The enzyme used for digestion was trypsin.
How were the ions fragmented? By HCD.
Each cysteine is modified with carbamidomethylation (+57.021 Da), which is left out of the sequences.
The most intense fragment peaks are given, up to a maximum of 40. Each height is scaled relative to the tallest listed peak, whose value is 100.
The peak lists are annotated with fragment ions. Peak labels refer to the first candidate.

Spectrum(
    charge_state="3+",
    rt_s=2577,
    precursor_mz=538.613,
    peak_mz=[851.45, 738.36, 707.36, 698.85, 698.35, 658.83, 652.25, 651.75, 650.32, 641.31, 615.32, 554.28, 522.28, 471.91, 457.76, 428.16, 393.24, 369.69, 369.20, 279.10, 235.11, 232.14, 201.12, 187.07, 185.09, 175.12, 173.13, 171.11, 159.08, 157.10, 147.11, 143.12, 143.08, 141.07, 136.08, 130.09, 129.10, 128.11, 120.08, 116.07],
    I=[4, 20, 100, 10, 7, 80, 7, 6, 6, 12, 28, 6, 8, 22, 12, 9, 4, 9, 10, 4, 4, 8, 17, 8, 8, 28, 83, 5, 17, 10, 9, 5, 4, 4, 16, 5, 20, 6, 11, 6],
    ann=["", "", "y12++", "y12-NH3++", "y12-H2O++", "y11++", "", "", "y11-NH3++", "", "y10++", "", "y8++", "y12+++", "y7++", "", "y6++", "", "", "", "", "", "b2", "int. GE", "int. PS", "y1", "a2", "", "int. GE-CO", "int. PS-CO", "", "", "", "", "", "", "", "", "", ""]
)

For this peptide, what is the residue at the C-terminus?
R, that is, arginine.

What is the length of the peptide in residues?
14 amino acid residues.

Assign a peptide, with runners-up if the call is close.
#1 TVPSGEEERNNILR (99%)